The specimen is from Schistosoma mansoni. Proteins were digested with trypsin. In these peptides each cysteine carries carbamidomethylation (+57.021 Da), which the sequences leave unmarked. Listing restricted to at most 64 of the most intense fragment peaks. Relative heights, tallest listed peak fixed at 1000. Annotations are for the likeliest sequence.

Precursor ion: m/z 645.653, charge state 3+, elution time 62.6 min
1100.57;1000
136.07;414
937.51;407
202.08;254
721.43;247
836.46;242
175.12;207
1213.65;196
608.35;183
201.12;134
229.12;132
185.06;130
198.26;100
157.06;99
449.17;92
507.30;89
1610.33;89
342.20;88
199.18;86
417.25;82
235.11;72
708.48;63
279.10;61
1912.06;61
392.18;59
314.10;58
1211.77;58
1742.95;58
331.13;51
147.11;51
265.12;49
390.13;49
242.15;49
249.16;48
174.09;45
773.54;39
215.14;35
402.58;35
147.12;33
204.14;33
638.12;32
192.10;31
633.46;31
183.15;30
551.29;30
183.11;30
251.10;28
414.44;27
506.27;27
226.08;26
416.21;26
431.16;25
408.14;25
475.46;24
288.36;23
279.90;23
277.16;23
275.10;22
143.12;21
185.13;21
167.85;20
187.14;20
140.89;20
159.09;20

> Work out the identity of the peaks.
175.12: y1 +R, 507.30: y4 +GFK, 608.35: y5 +T, 721.43: y6 +I, 836.46: y7 +D, 937.51: y8 +T, 1100.57: y9 +Y, 1213.65: y10 +I, 202.08: b2 +SN, 331.13: b3 +E, 185.06: b2-NH3, 314.10: b3-NH3, 174.09: a2, 187.14: internal IT-CO, 201.12: internal DL-CO, 215.14: internal IT, 229.12: internal DL, 249.16: internal IY-CO, 251.10: internal YD-CO, 265.12: internal YT, 277.16: internal IY, 279.10: internal YD, 342.20: internal DLI, 390.13: internal EYD-H2O, 392.18: internal YDL, 408.14: internal EYD, 136.07: Y immonium

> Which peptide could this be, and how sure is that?
SNEYDLIYTDITGFKR
ID confidence: almost certain, 99%

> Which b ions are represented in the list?
b2 and b3.

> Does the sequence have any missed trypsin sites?
n = 1; after K15.

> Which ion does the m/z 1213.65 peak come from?
m/z 1213.65 is assigned as y10, that is, the last 10 residues (IYTDITGFKR), charge 1+.